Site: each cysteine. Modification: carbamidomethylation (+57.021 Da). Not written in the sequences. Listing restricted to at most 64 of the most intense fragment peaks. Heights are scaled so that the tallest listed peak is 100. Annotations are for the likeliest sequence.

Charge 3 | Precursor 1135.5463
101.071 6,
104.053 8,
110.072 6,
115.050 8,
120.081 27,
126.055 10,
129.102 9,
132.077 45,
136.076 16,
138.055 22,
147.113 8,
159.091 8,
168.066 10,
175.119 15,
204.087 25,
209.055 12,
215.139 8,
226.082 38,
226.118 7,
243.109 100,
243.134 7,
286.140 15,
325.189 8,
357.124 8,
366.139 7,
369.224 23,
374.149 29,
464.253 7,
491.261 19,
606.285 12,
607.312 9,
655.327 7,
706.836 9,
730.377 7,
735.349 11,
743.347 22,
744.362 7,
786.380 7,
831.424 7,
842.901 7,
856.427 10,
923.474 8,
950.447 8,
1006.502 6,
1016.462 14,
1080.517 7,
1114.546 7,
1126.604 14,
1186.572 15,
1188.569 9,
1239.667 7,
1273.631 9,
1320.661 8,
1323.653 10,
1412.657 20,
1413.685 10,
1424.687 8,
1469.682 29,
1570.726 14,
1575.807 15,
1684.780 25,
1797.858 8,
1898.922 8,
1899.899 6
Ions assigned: y1+ 147.113, y4+ 491.261, y5+ 606.285, y6+ 743.347, y7+ 856.427, y8+ 1016.462, y10+ 1186.572, y12+ 1412.657, y12++ 706.836, y13+ 1469.682, y13++ 735.349, y14+ 1570.726, y15+ 1684.780, y15++ 842.901, y16+ 1797.858, y17+ 1898.922, y18++ 1006.502, y24++ 1323.653, b2+ 243.109, b3+ 374.149, y1-H2O+ 129.102, y20-H2O++ 1114.546, b2-NH3+ 226.082, b3-NH3+ 357.124, int(TL) 215.139, imm(Q) 101.071, imm(M) 104.053, imm(H) 110.072, imm(F) 120.081, imm(W) 159.091
Proposed sequence: NQMNGTLTAVESFLTINTGPEGLCIHDGTWK (prob. 0.99)
Chemical formula: C147H230N40O49S2 | Calculated monoisotopic mass: 3403.6177 Da | Precursor mass error: -0.2 ppm | Explained intensity: 56% | Backbone bonds with an ion: 17 of 30 | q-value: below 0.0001 | Protein match: Saccharopine dehydrogenase-like oxidoreductase (Sccpdh, Q8R127) | Precursor neutral mass: 3403.617 Da | Order not fixed by the main ion series: N1-Q2, N4-L7, T8-F13, P20-E21, G22-L23, G28-W30

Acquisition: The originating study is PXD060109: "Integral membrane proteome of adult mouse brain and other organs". Sample origin: Mus musculus. The proteins underwent trypsin digestion.